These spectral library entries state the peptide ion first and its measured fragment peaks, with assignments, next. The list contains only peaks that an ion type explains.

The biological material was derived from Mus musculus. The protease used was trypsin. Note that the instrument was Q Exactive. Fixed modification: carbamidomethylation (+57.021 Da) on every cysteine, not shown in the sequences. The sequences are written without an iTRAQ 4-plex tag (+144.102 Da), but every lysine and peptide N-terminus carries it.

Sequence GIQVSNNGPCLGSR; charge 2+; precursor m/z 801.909
* m_z = 112.087 | intensity = 4 | label = immonium R-NH3
* m_z = 145.109 | intensity = 12 | label = cleaved tag
* m_z = 158.092 | intensity = 10 | label = y1-NH3
* m_z = 174.135 | intensity = 18 | label = a1
* m_z = 175.119 | intensity = 37 | label = y1
* m_z = 202.130 | intensity = 62 | label = b1
* m_z = 245.124 | intensity = 5 | label = y2-NH3
* m_z = 258.090 | intensity = 6 | label = internal PC
* m_z = 262.151 | intensity = 11 | label = y2
* m_z = 287.220 | intensity = 42 | label = a2
* m_z = 315.112 | intensity = 8 | label = internal GPC
* m_z = 315.215 | intensity = 47 | label = b2
* m_z = 319.173 | intensity = 11 | label = y3
* m_z = 371.173 | intensity = 4 | label = internal PCL
* m_z = 415.229 | intensity = 4 | label = y4-NH3
* m_z = 415.278 | intensity = 24 | label = a3
* m_z = 432.256 | intensity = 7 | label = y4
* m_z = 443.273 | intensity = 100 | label = b3
* m_z = 514.347 | intensity = 9 | label = a4
* m_z = 542.342 | intensity = 21 | label = b4
* m_z = 611.362 | intensity = 5 | label = b5-H2O
* m_z = 629.371 | intensity = 6 | label = b5
* m_z = 672.314 | intensity = 5 | label = y6-NH3
* m_z = 689.340 | intensity = 13 | label = y6
* m_z = 729.337 | intensity = 6 | label = y7-NH3
* m_z = 743.417 | intensity = 4 | label = b6
* m_z = 746.362 | intensity = 26 | label = y7
* m_z = 793.396 | intensity = 6 | label = precursor-NH3 2+
* m_z = 843.380 | intensity = 6 | label = y8-NH3
* m_z = 857.460 | intensity = 5 | label = b7
* m_z = 860.404 | intensity = 13 | label = y8
* m_z = 914.484 | intensity = 4 | label = b8
* m_z = 957.421 | intensity = 6 | label = y9-NH3
* m_z = 974.445 | intensity = 14 | label = y9
* m_z = 1044.454 | intensity = 9 | label = y10-NH3
* m_z = 1061.479 | intensity = 59 | label = y10
* m_z = 1143.522 | intensity = 5 | label = y11-NH3
* m_z = 1160.547 | intensity = 33 | label = y11
* m_z = 1270.594 | intensity = 4 | label = y12-H2O
* m_z = 1271.582 | intensity = 13 | label = y12-NH3
* m_z = 1288.606 | intensity = 16 | label = y12
* m_z = 1401.693 | intensity = 6 | label = y13
Confidence in the match: 99%

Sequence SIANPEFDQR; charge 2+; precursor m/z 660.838
* m_z = 101.071 | intensity = 15 | label = immonium Q
* m_z = 120.081 | intensity = 6 | label = immonium F
* m_z = 145.109 | intensity = 30 | label = cleaved tag
* m_z = 158.092 | intensity = 5 | label = y1-NH3
* m_z = 175.119 | intensity = 31 | label = y1
* m_z = 204.145 | intensity = 10 | label = a1
* m_z = 212.103 | intensity = 8 | label = internal NP
* m_z = 227.103 | intensity = 10 | label = internal PE
* m_z = 232.142 | intensity = 38 | label = b1
* m_z = 285.167 | intensity = 5 | label = y2-H2O
* m_z = 286.151 | intensity = 15 | label = y2-NH3
* m_z = 303.177 | intensity = 100 | label = y2
* m_z = 317.230 | intensity = 10 | label = a2
* m_z = 345.225 | intensity = 20 | label = b2
* m_z = 388.264 | intensity = 5 | label = a3
* m_z = 416.263 | intensity = 20 | label = b3
* m_z = 418.205 | intensity = 31 | label = y3
* m_z = 489.197 | intensity = 8 | label = internal PEFD
* m_z = 530.306 | intensity = 29 | label = b4
* m_z = 565.273 | intensity = 12 | label = y4
* m_z = 774.343 | intensity = 5 | label = y6-NH3
* m_z = 791.369 | intensity = 33 | label = y6
* m_z = 905.411 | intensity = 15 | label = y7
* m_z = 976.448 | intensity = 22 | label = y8
* m_z = 1089.532 | intensity = 11 | label = y9
Confidence in the match: 99%

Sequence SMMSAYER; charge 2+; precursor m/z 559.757
* m_z = 136.076 | intensity = 36 | label = immonium Y
* m_z = 145.108 | intensity = 90 | label = cleaved tag
* m_z = 158.092 | intensity = 16 | label = y1-NH3
* m_z = 175.119 | intensity = 100 | label = y1
* m_z = 204.145 | intensity = 17 | label = a1
* m_z = 232.141 | intensity = 34 | label = b1
* m_z = 287.134 | intensity = 16 | label = y2-NH3
* m_z = 304.161 | intensity = 7 | label = y2
* m_z = 335.187 | intensity = 8 | label = a2
* m_z = 363.182 | intensity = 20 | label = b2
* m_z = 450.198 | intensity = 18 | label = y3-NH3
* m_z = 466.226 | intensity = 10 | label = a3
* m_z = 494.222 | intensity = 16 | label = b3
* m_z = 538.262 | intensity = 13 | label = y4
* m_z = 550.754 | intensity = 8 | label = precursor-H2O 2+
* m_z = 563.243 | intensity = 20 | label = b4-H2O
* m_z = 581.251 | intensity = 16 | label = b4
* m_z = 625.294 | intensity = 42 | label = y5
* m_z = 634.282 | intensity = 23 | label = b5-H2O
* m_z = 652.293 | intensity = 24 | label = b5
* m_z = 756.335 | intensity = 40 | label = y6
* m_z = 815.356 | intensity = 7 | label = b6
* m_z = 887.375 | intensity = 62 | label = y7
* m_z = 944.398 | intensity = 10 | label = b7
Confidence in the match: 99%

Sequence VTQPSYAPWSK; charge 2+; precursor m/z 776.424
* m_z = 136.076 | intensity = 11 | label = immonium Y
* m_z = 145.108 | intensity = 46 | label = cleaved tag
* m_z = 185.092 | intensity = 5 | label = internal PS
* m_z = 216.182 | intensity = 11 | label = a1
* m_z = 244.177 | intensity = 18 | label = b1
* m_z = 256.144 | intensity = 5 | label = internal PW-CO
* m_z = 284.138 | intensity = 6 | label = internal PW
* m_z = 291.214 | intensity = 51 | label = y1
* m_z = 327.214 | intensity = 9 | label = b2-H2O
* m_z = 330.143 | intensity = 6 | label = internal PSY-H2O
* m_z = 345.225 | intensity = 11 | label = b2
* m_z = 348.154 | intensity = 8 | label = internal PSY
* m_z = 360.236 | intensity = 4 | label = y2-H2O
* m_z = 371.170 | intensity = 4 | label = internal PWS
* m_z = 378.247 | intensity = 58 | label = y2
* m_z = 419.192 | intensity = 7 | label = internal PSYA
* m_z = 445.290 | intensity = 10 | label = a3
* m_z = 455.273 | intensity = 9 | label = b3-H2O
* m_z = 473.283 | intensity = 23 | label = b3
* m_z = 564.326 | intensity = 15 | label = y3
* m_z = 643.371 | intensity = 6 | label = y4-H2O
* m_z = 657.368 | intensity = 4 | label = b5
* m_z = 661.379 | intensity = 100 | label = y4
* m_z = 732.417 | intensity = 20 | label = y5
* m_z = 895.479 | intensity = 5 | label = y6
* m_z = 982.506 | intensity = 5 | label = y7
* m_z = 1079.563 | intensity = 19 | label = y8
Confidence in the match: 99%

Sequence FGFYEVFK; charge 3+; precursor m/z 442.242
* m_z = 102.055 | intensity = 9 | label = immonium E
* m_z = 120.081 | intensity = 31 | label = immonium F
* m_z = 136.076 | intensity = 36 | label = immonium Y
* m_z = 145.108 | intensity = 35 | label = cleaved tag
* m_z = 201.123 | intensity = 4 | label = internal EV-CO
* m_z = 219.645 | intensity = 3 | label = y2 2+
* m_z = 229.118 | intensity = 3 | label = internal EV
* m_z = 264.183 | intensity = 2 | label = a1
* m_z = 274.188 | intensity = 1 | label = y1-NH3
* m_z = 291.215 | intensity = 69 | label = y1
* m_z = 292.178 | intensity = 7 | label = b1
* m_z = 293.113 | intensity = 1 | label = internal YE
* m_z = 349.199 | intensity = 7 | label = b2
* m_z = 420.272 | intensity = 1 | label = y2-H2O
* m_z = 438.283 | intensity = 100 | label = y2
* m_z = 468.273 | intensity = 45 | label = a3
* m_z = 496.268 | intensity = 52 | label = b3
* m_z = 537.352 | intensity = 13 | label = y3
* m_z = 631.336 | intensity = 16 | label = a4
* m_z = 648.384 | intensity = 4 | label = y4-H2O
* m_z = 659.331 | intensity = 17 | label = b4
* m_z = 666.394 | intensity = 3 | label = y4
* m_z = 760.379 | intensity = 4 | label = a5
* m_z = 788.375 | intensity = 14 | label = b5
Confidence in the match: 99%

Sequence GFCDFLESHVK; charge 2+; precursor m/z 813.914
* m_z = 110.071 | intensity = 52 | label = immonium H
* m_z = 120.081 | intensity = 47 | label = immonium F
* m_z = 133.043 | intensity = 13 | label = immonium C(cam)
* m_z = 145.109 | intensity = 72 | label = cleaved tag
* m_z = 202.130 | intensity = 12 | label = b1
* m_z = 291.215 | intensity = 100 | label = y1
* m_z = 390.284 | intensity = 21 | label = y2
* m_z = 624.257 | intensity = 35 | label = b4
* m_z = 771.321 | intensity = 11 | label = b5
Confidence in the match: 98%